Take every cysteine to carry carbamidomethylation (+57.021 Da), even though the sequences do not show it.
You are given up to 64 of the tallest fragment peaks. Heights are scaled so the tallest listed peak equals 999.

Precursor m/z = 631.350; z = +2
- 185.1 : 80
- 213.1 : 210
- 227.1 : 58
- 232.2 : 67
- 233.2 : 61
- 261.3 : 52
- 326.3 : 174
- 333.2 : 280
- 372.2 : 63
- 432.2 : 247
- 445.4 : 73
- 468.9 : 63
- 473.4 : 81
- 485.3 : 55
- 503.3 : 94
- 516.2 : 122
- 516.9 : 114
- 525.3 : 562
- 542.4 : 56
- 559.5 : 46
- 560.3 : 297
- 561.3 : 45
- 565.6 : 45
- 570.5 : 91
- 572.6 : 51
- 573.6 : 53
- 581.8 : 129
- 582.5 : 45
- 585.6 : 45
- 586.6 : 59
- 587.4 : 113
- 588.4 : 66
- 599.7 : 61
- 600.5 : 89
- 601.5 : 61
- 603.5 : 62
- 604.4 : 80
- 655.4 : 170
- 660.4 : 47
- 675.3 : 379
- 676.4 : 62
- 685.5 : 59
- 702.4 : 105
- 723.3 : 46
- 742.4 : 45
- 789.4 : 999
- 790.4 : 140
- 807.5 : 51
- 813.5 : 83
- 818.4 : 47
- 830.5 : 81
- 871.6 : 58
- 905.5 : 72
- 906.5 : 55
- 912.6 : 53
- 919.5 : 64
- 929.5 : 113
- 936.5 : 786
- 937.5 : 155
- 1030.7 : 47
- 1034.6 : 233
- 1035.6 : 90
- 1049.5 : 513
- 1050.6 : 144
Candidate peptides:
1. VLLFNDGAVTGR, 99%
Elemental formula: C56H92N16O17
Share of listed intensity explained: 76%
Bond coverage: 10 of 11
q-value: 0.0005
Peak assignments:
| m/z | ion |
|---|---|
| 185.1 | a2+ |
| 213.1 | b2+ |
| 232.2 | y2+ |
| 326.3 | b3+ |
| 333.2 | y3+ |
| 432.2 | y4+ |
| 445.4 | a4+ |
| 468.9 | y9++ |
| 473.4 | b4+ |
| 485.3 | y5-H2O+ |
| 503.3 | y5+ |
| 525.3 | y10++ |
| 542.4 | y6-H2O+ |
| 559.5 | a5+ |
| 560.3 | y6+ |
| 561.3 | y6+ M+1 |
| 570.5 | b5-NH3+ |
| 581.8 | y11++ |
| 587.4 | b5+ |
| 675.3 | y7+ |
| 676.4 | y7+ M+1 |
| 685.5 | b6-NH3+ |
| 702.4 | b6+ |
| 742.4 | b7-NH3+ |
| 789.4 | y8+ |
| 790.4 | y8+ M+1 |
| 813.5 | b8-NH3+ |
| 830.5 | b8+ |
| 912.6 | b9-NH3+ |
| 919.5 | y9-NH3+ |
| 929.5 | b9+ |
| 936.5 | y9+ |
| 937.5 | y9+ M+1 |
| 1030.7 | b10+ |
| 1049.5 | y10+ |
| 1050.6 | y10+ M+1 |

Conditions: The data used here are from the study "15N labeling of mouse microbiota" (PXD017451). Sample details: organism: Mus musculus gut microbiota; material: stool; treatment: 15N-labelled diet; mixture: labelled sample plus unlabelled day 0 reference. Proteins were digested with trypsin. Run on LTQ Orbitrap Elite, fragmented with CID. Fragment tolerance: 0.5 m/z.